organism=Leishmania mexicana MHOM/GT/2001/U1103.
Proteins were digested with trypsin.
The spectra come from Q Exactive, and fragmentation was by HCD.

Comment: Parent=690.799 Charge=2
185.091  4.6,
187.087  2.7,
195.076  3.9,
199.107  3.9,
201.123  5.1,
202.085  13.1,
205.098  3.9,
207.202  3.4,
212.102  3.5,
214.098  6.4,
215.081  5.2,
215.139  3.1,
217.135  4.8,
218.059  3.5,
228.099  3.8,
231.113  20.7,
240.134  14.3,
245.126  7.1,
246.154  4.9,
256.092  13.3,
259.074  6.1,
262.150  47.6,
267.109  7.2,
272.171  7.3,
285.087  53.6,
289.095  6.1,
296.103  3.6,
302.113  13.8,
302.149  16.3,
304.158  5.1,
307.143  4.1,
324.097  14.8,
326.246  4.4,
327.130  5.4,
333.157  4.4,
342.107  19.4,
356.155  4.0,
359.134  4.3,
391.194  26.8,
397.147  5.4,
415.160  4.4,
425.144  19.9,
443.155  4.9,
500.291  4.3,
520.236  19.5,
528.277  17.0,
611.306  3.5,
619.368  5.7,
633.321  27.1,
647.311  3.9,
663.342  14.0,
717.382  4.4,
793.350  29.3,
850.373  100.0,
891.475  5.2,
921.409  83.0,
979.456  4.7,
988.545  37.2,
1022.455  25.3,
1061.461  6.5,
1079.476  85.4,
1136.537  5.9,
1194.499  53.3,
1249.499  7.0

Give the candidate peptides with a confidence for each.
WDGTAGC[Carbamidomethyl]IEESR
Probability: 99%
Competing matches: none

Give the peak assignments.
218.06 = int GC[Carbamidomethyl]; 245.13 = y2-NH3; 262.15 = y2; 289.10 = int AGC[Carbamidomethyl]; 302.11 = b2; 359.13 = b3; 391.19 = y3; 520.24 = y4; 633.32 = y5; 793.35 = y6; 850.37 = y7; 921.41 = y8; 1022.46 = y9; 1061.46 = y10-H2O; 1079.48 = y10; 1194.50 = y11